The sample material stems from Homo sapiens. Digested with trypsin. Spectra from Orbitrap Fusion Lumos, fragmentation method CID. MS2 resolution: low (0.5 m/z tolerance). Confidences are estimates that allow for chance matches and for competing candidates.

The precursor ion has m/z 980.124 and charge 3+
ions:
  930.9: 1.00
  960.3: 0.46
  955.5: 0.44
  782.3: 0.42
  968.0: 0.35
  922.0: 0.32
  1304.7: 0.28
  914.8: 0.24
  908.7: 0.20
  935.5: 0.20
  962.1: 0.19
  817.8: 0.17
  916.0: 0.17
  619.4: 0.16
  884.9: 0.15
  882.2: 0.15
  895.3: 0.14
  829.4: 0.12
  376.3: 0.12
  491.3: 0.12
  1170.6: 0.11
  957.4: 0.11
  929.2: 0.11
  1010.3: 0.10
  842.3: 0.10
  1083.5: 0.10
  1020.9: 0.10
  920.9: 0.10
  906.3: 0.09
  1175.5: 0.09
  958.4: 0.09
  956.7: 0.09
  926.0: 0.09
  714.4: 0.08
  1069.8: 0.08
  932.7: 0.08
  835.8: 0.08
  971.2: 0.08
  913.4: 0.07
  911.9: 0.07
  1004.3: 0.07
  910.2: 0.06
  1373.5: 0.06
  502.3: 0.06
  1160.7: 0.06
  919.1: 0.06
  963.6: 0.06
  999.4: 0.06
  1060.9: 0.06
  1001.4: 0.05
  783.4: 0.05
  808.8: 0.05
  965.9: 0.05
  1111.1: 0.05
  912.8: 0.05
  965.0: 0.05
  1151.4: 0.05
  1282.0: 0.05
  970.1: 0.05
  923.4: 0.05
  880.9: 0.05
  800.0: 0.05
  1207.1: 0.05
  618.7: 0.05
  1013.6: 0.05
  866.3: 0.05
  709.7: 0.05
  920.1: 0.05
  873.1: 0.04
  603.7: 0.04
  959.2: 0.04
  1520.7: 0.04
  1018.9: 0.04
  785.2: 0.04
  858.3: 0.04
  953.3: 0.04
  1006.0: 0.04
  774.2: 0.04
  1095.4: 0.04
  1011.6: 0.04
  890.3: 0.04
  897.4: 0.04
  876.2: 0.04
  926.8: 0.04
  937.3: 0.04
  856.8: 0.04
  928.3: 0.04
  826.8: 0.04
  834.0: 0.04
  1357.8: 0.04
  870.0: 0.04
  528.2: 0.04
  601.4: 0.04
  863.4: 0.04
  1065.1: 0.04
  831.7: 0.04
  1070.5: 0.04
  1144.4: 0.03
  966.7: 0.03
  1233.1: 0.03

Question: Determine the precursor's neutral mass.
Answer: By the relation M = (m/z − 1.00728) × 3, M is 2937.350 Da.

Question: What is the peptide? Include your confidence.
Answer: [TMT6plex]-QGSPDQVS[Phospho]PVSEM[Oxidation]TSTSLYQDK[TMT6plex]
Confidence in the match: high, 95%

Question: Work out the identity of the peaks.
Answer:
782.3  y4
1304.7  b10
817.8  y12^2+
619.4  y3
884.9  b14^2+
895.3  y5
376.3  y1
491.3  y2
1170.6  y8 or y18^2+
842.3  b6
1083.5  y7
1175.5  b20-H3PO4^2+
714.4  b5
835.8  b14-H3PO4^2+
502.3  b3
999.4  y15^2+
783.4  y4 M+1
923.4  b7-H2O
1520.7  b12
601.4  y3-H2O
1233.1  b21-H3PO4^2+

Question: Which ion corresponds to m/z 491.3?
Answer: Peak m/z 491.3 -> y2: the last 2 residues (DK), charge 1+.